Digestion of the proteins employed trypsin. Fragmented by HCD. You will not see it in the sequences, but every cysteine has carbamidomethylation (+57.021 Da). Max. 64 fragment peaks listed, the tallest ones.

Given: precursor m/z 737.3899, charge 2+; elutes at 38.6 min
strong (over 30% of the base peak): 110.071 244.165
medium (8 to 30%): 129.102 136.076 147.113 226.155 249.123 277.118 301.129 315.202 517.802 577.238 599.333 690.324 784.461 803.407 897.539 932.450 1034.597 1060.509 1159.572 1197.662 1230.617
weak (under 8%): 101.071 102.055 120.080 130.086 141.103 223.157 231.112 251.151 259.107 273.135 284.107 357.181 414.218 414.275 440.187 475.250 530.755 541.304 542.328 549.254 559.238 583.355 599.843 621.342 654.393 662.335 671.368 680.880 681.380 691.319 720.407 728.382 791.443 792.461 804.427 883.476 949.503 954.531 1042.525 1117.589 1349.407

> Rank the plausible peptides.
(ac)-AYYHLLEQVAPK
Conf.: 99%

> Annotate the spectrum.
imm. Q 101.07; imm. E 102.06; imm. H 110.07; y1-H2O+ 129.10; y1-NH3+ 130.09; imm. Y 136.08; y1+ 147.11; int HL-CO 223.16; y2-H2O+ 226.16; y2+ 244.17; a2+ 249.12; int HL 251.15; b2-H2O+ 259.11; int YH-CO 273.14; b2+ 277.12; int YH 301.13; y3+ 315.20; y4+ 414.28; y9++ 517.80; b8++ 530.76; y5+ 542.33; b4+ 577.24; y10++ 599.33; y6+ 671.37; b5+ 690.32; parent-H2O++ 728.38; y7+ 784.46; b6+ 803.41; y8+ 897.54; b7+ 932.45; y9+ 1034.60; b8+ 1060.51; b9+ 1159.57; y10+ 1197.66; b10+ 1230.62

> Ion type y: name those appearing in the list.
y1, y2, y3, y4, y5, y6, y7, y8, y9 and y10.

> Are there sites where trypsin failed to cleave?
Zero.

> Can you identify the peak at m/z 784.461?
The m/z 784.461 peak is y7+, meaning the last 7 residues (LEQVAPK), charge 1+.

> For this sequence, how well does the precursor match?
Calc. m/z 737.3905, error -0.8 ppm.